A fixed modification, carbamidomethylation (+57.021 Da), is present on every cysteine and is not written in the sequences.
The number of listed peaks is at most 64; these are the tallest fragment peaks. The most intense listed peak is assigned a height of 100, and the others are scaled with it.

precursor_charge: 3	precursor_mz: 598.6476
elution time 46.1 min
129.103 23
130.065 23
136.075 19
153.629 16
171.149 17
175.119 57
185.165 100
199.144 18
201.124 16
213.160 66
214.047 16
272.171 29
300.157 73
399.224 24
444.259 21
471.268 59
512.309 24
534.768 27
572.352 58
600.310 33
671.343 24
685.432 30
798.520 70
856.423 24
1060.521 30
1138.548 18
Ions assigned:
| m/z | ion |
|---|---|
| 175.12 | y1+ +R |
| 272.17 | y2+ +P |
| 471.27 | y5+ +GAA |
| 600.31 | y6+ +E |
| 671.34 | y7+ +A |
| 856.42 | y10+ +GGA |
| 1060.52 | y12+ +GF |
| 213.16 | b2+ +VI |
| 185.17 | a2+ |
Sequence: VIAGAPPQGFGGAAEGAAPR
Match confidence: good, 90%
Elemental formula: C79H124N24O24
Theoretical neutral mass: 1792.9220 Da
Mass error: -0.6 ppm
Explained intensity: 46%
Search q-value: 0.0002
Neutral mass: 1792.921 Da
Order taken from the database: V1-I2, A3-Q8, G9-F10, G11-A13, G16-A18

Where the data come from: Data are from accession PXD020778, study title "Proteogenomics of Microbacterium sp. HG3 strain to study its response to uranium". This sample is of Microbacterium sp. origin. Sample conditions: strain: HG3. Proteolysis was carried out with trypsin. The data come from Q Exactive HF.